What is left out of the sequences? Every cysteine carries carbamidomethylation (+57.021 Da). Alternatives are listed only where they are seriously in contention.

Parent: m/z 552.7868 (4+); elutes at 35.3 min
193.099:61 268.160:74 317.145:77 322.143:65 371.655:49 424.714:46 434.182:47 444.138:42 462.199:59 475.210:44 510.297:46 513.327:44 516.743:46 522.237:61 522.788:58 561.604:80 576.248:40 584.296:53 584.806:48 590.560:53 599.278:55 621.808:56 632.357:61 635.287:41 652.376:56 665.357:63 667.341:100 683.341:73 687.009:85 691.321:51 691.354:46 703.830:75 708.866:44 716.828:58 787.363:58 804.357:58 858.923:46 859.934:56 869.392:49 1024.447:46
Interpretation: PIDSLEHHAEIAKDGSFTIK (prob. 30%); anything else (prob. 70%)
Annotation: 621.808 b11^2, 652.376 y6, 708.866 y13^2

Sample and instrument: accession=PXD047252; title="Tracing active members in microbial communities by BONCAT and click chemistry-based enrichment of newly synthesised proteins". Organisms in this study: Saccharomyces cerevisiae and Escherichia coli str. K-12 substr. W3110. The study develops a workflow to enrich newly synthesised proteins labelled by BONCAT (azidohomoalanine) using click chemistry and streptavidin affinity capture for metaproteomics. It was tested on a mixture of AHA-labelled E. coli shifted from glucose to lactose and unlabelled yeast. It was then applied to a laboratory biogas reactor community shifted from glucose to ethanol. Conditions of this sample: extract: newly synthesised protein eluate (amino acid-blocked streptavidin beads). Digestion: trypsin. For these measurements the instrument was Bruker Daltonics timsTOF series.